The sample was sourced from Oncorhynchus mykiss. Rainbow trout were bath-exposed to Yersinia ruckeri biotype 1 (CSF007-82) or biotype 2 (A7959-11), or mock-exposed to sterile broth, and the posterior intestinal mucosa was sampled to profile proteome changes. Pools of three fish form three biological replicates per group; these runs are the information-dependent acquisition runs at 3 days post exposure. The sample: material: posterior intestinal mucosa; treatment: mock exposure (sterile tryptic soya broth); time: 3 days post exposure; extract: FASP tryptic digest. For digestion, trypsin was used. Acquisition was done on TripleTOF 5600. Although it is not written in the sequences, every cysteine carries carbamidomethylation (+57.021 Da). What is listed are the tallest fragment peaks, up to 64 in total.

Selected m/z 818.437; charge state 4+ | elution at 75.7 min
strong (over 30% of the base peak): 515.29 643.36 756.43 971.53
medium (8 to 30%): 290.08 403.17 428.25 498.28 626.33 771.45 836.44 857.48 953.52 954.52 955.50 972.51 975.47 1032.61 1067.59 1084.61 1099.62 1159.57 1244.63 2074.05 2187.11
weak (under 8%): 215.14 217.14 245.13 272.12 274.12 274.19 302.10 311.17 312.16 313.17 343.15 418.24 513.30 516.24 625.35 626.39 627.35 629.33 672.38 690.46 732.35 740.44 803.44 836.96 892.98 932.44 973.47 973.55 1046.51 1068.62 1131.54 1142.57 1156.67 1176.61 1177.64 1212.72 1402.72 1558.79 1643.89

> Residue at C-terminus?
Arginine, written R.

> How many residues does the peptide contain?
Residue count: 29.

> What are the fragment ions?
y2 274.19 | y4 418.24 | y5 515.29 | y6 643.36 | y7 756.43 | y8 857.48 | y9 971.53 | y10 1084.61 | b4 428.25 | b6 672.38 | b8 932.44 | b9 1046.51 | b10 1159.57 | b12 1402.72 | b14 1558.79 | b15 2+ 836.44 | b16 2+ 892.98 | b18 2074.05 | b19 2187.11 | y5-NH3 498.28 | y6-H2O 625.35 | y6-NH3 626.33 | y6-H2O 2+ 313.17 | y9-H2O 953.52 | y9-NH3 954.52 | y10-NH3 1067.59 | b10-NH3 1142.57 | internal TL 215.14 | internal DGV 272.12 | internal CE 290.08

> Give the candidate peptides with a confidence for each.
KIADPFMENLKDGVILCELINTLQPGSVR (99%)